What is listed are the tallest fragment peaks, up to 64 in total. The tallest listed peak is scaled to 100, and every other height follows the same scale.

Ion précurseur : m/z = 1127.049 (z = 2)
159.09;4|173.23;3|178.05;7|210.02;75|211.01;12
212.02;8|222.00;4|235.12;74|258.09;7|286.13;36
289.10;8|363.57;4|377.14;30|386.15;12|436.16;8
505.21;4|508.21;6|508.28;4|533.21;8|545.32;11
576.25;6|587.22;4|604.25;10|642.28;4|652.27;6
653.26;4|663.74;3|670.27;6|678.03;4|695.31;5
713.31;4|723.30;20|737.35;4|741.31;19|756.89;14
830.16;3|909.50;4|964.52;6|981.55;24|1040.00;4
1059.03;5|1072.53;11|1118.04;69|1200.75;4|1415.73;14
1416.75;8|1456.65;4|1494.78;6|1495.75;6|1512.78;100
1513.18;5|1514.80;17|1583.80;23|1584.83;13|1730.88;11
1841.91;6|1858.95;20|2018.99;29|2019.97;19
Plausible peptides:
#1 HPC(cam)QFAPPSSYPPIEALWR, 99%
PTMs: carbamidomethylation on C3 | Intensity explained: 72% | Neutral mass: 2252.083 Da | Residues the ladder does not order: H1-P2, P8-Y11, P12-E15, A16-W18
Peak identities: 1512.78 [y13], 235.12 [b2], 1118.04 [prec-18(2+)], 377.14 [b3-18], 2018.99 [y17], 981.55 [y8], 1583.80 [y14], 723.30 [b6-18], 1858.95 [y16], 741.31 [b6], 2019.97 [y17 isotope], 756.89 [y13(2+)], 1415.73 [y12], 1584.83 [y14 isotope], 386.15 [PC(cam)Q internal], 545.32 [y4], 1730.88 [y15], 604.25 [PC(cam)QFA internal], 533.21 [PC(cam)QF internal], 289.10 [C(cam)Q internal], 1416.75 [y12 isotope], 436.16 [C(cam)QF internal], 258.09 [PC(cam) internal], 1841.91 [y16-17], 964.52 [y8-17], 1495.75 [y13-17], 652.27 [b5-18], 670.27 [b5], 1494.78 [y13-18], 508.28 [PPIEA internal], 159.09 [Imm-W], 642.28 [a5], 713.31 [a6], 653.26 [b5-17], 1040.00 [b18(2+)]

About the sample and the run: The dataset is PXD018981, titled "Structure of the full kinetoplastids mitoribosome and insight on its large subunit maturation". Species listed for the study: Leishmania tarentolae and Trypanosoma cruzi cruzi. Instrument for these spectra: Q Exactive.